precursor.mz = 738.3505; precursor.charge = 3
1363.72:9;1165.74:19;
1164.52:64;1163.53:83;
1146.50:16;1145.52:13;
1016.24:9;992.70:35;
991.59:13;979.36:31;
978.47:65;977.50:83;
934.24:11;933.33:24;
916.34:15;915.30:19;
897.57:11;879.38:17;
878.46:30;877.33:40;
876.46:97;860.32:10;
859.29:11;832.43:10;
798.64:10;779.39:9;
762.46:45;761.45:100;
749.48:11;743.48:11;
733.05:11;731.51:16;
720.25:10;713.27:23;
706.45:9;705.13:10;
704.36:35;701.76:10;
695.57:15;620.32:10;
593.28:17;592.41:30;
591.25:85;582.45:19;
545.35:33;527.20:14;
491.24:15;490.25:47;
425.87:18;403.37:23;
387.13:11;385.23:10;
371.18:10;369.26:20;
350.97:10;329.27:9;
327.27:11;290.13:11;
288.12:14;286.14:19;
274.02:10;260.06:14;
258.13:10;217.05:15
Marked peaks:
  761.45 y7
  876.46 y8
  591.25 y5
  1163.53 y10
  977.50 y9
  978.47 y9 isotope
  1164.52 y10 isotope
  490.25 y4
  762.46 y7 isotope
  877.33 y8 isotope
  704.36 y6
  592.41 y5 isotope
  933.33 b9-H2O
  403.37 y3
  286.14 b3-H2O
  582.45 y10++
  425.87 b8++
  1146.50 y10-NH3
  217.05 b2
  491.24 y4 isotope
  1145.52 y10-H2O
  733.05 y13++
  387.13 b4-H2O
  934.24 b9-H2O isotope
  743.48 y7-H2O
  290.13 y2
  832.43 b8-H2O
  385.23 y3-H2O
  1363.72 y12
Putative IDs: {"ESSTGTWTTVWTDGLTSLDR": "near certain"}
Modifications: none
Calculated monoisotopic mass: 2212.0284 Da
Intensity explained: 66%
Residues whose order the peaks leave open: E1-S2, S3-W7, T9-V10, D19-R20

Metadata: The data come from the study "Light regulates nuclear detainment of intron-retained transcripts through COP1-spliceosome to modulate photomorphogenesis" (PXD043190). The sample material stems from Arabidopsis thaliana. Experimental condition: genotype: DCS6 overexpression (YFP tag); treatment: immunoprecipitation bait DCS6 (YFP tag). Protease: trypsin. Fragmentation was carried out by HCD, with Orbitrap Fusion as the instrument. MS2 resolution: low (0.5 m/z tolerance).